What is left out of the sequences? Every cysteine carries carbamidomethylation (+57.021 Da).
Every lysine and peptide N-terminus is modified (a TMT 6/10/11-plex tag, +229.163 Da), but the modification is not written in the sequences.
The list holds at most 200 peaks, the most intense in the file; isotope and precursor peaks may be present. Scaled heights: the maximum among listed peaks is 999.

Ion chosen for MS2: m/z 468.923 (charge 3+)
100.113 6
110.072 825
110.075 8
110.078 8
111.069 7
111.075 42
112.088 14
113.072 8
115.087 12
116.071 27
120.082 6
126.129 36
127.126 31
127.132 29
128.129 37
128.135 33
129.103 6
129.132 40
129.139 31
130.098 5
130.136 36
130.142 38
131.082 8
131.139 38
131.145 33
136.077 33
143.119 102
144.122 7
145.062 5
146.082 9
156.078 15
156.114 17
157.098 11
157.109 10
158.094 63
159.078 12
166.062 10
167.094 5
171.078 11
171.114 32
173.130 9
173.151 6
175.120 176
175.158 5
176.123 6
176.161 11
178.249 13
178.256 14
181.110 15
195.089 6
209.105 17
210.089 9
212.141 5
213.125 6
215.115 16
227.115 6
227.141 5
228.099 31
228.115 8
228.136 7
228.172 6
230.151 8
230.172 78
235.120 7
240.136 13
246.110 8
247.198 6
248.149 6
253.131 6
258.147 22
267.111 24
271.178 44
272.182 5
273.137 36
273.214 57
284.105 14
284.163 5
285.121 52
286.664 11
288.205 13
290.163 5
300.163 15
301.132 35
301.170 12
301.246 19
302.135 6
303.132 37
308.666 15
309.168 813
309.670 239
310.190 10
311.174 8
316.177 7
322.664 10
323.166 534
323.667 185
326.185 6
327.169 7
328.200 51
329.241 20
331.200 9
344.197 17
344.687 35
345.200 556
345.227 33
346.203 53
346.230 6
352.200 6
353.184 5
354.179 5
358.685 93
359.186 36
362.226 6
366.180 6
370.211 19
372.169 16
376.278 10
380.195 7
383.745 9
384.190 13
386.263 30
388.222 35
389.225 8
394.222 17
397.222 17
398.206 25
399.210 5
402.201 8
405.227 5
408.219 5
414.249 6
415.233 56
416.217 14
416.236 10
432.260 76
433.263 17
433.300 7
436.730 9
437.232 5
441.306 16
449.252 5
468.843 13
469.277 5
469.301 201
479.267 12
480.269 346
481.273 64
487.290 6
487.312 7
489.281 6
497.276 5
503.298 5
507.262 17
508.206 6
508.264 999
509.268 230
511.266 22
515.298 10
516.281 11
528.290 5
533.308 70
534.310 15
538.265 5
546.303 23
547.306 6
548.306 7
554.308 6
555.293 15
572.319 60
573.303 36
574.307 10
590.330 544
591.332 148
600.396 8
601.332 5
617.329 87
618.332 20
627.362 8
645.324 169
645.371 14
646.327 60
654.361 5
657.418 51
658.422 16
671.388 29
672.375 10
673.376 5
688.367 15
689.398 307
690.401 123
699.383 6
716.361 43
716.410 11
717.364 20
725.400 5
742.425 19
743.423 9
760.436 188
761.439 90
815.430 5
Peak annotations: 175.120 = y1+ +R, 288.205 = y2+ +I, 345.227 = y3+ +G, 432.260 = y4+ +S, 533.308 = y5+ +T, 590.330 = y6+ +G, 689.398 = y7+ +V, 760.436 = y8+ +A, 449.252 = y9++ +H, 345.200 = b1+ +D, 508.264 = b2+ +Y, 645.324 = b3+ +H, 323.166 = b3++, 716.361 = b4+ +A, 358.685 = b4++, 815.430 = b5+ +V, 408.219 = b5++, 436.730 = b6++ +G, 157.109 = y1-H2O+, 158.094 = y1-NH3+, 271.178 = y2-NH3+, 328.200 = y3-NH3+, 414.249 = y4-H2O+, 415.233 = y4-NH3+, 515.298 = y5-H2O+, 516.281 = y5-NH3+, 572.319 = y6-H2O+, 573.303 = y6-NH3+, 286.664 = y6-H2O++, 671.388 = y7-H2O+, 672.375 = y7-NH3+, 742.425 = y8-H2O+, 480.269 = a2+, 617.329 = a3+, 688.367 = a4+, 129.103 = internal VG-CO, 131.082 = internal GT-CO, 143.119 = internal AV-CO, 145.062 = internal SG, 157.098 = internal VG, 159.078 = internal GT, 171.114 = internal AV, 181.110 = internal HA-CO, 209.105 = internal HA, 228.099 = internal GTS-H2O, 228.136 = internal AVG, 240.136 = internal VGT-H2O, 246.110 = internal GTS, 258.147 = internal VGT, 273.137 = internal YH-CO, 301.132 = internal YH, 303.132 = internal GTSG, 372.169 = internal YHA, 110.072 = H immonium, 112.088 = R-NH3 immonium, 136.077 = Y immonium, 230.172 = intact tag, 126.129 = reporter, 127.126 = reporter, 127.132 = reporter, 128.129 = reporter, 128.135 = reporter, 129.132 = reporter, 129.139 = reporter, 130.136 = reporter, 130.142 = reporter, 131.139 = reporter, 131.145 = reporter, 144.122 = internal AV-CO M+1, 176.123 = y1+ M+1, 272.182 = y2-NH3+ M+1, 302.135 = internal YH M+1, 323.667 = b3++ M+1, 346.203 = b1+ M+1, 346.230 = y3+ M+1, 359.186 = b4++ M+1, 416.236 = y4-NH3+ M+1, 433.263 = y4+ M+1, 437.232 = b6++ M+1, 481.273 = a2+ M+1, 509.268 = b2+ M+1, 534.310 = y5+ M+1, 574.307 = y6-NH3+ M+1, 591.332 = y6+ M+1, 618.332 = a3+ M+1, 646.327 = b3+ M+1, 673.376 = y7-NH3+ M+1, 690.401 = y7+ M+1, 717.364 = b4+ M+1, 743.423 = y8-H2O+ M+1, 761.439 = y8+ M+1
Putative IDs:
#1 DYHAVGTSGIR | secure, 99%
PTMs: only the fixed ones
Intensity explained: 75%
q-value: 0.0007
From protein: Ppx/GppA phosphatase (Dhaf_2106, B8FS04)
Protein positions: 79-89
Neutral mass: 1403.747 Da
Stretches of unproven order: none

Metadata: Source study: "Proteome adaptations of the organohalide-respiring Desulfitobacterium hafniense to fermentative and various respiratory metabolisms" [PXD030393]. Source species: Desulfitobacterium hafniense DCB-2. Experimental condition: strain: DCB-2; material: cells; extract: OFF-Gel peptide fraction; fraction: 10. enzyme=trypsin. Acquisition: HCD on Orbitrap Fusion Lumos.